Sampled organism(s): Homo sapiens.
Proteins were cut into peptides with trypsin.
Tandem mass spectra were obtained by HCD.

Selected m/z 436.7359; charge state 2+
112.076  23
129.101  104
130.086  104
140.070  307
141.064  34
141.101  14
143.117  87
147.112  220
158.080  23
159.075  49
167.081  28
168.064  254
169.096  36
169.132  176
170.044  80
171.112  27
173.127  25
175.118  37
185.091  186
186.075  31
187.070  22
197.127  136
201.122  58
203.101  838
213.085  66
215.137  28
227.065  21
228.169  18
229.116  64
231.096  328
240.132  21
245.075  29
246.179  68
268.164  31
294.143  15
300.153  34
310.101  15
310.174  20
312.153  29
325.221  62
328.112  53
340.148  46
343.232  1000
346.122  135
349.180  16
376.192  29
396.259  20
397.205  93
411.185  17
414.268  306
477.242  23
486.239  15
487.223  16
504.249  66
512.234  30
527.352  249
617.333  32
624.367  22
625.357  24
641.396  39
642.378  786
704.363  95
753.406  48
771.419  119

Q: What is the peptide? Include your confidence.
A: TEN[+0.9840]LAPVK
Probability correct: 99%
Could also be: none

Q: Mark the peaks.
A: y_1-H2O = 129.101 | y_1-NH3 = 130.086 | internal-AP-CO = 141.101 | y_1 = 147.112 | internal-AP = 169.096 | internal-PV-CO = 169.132 | internal-PV = 197.127 | internal-N[+0.9840]L-CO = 201.122 | a_2 = 203.101 | b_2-H2O = 213.085 | internal-EN[+0.9840]-H2O = 227.065 | y_2-H2O = 228.169 | internal-N[+0.9840]L = 229.116 | b_2 = 231.096 | internal-EN[+0.9840] = 245.075 | y_2 = 246.179 | internal-APV = 268.164 | internal-N[+0.9840]LA = 300.153 | y_3-H2O = 325.221 | b_3-H2O = 328.112 | y_3 = 343.232 | b_3 = 346.122 | y_4-H2O = 396.259 | internal-N[+0.9840]LAP = 397.205 | y_4 = 414.268 | b_5-H2O = 512.234 | y_5 = 527.352 | y_6-NH3 = 625.357 | y_6 = 642.378 | y_7-H2O = 753.406 | y_7 = 771.419

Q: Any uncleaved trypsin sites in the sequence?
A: No site was missed.

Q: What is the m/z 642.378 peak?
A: m/z 642.378 corresponds to y_6, i.e. the last 6 residues (NLAPVK), charge 1+.

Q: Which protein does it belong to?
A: Fasciculation and elongation protein zeta-1 (FEZ1, Q99689), residues 81 to 88.

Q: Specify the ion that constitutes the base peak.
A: The peak at m/z 343.232 is the ion y_3, which here means the last 3 residues (PVK), charge 1+.